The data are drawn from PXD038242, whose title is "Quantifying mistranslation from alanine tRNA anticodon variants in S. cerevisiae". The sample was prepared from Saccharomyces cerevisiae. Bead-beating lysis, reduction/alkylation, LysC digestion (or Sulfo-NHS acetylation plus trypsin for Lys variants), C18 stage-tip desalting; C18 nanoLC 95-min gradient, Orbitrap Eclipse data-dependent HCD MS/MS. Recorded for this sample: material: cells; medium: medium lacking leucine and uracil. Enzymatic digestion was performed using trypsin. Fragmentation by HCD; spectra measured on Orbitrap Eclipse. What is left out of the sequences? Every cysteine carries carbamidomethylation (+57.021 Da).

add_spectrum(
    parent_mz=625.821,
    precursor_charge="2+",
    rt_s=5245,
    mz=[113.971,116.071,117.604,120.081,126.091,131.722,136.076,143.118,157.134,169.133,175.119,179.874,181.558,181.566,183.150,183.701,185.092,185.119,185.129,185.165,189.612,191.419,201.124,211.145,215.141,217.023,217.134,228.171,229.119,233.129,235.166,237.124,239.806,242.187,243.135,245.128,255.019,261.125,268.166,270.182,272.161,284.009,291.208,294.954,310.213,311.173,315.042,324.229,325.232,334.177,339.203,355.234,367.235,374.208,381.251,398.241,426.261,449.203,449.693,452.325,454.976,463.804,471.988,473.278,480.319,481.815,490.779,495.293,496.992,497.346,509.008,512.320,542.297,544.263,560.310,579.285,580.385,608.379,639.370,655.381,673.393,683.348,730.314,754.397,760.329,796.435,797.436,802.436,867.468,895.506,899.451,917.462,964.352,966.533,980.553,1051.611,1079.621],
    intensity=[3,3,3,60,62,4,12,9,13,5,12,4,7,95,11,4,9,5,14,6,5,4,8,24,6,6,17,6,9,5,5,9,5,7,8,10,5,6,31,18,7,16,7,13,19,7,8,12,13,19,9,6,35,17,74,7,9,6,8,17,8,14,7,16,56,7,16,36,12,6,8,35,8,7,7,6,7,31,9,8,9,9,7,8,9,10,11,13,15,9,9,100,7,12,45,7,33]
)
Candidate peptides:
1) YPIVSIEDPFA (99%)
Molecular formula: C60H87N11O18 | Bond coverage: 8 of 10 | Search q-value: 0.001 | Neutral mass: 1249.627 Da | Peptide ends: one end was not made by the enzyme
Peak annotations:
917.462,b8
120.081,F immonium
334.177,y3
310.213,PIV internal
374.208,b3
473.278,b4
802.436,b7
136.076,Y immonium
673.393,b6
899.451,b8-H2O
237.124,y2
639.370,PIVSIE internal
542.297,b5-H2O
655.381,b6-H2O
560.310,b5
261.125,b2
449.203,y4
233.129,a2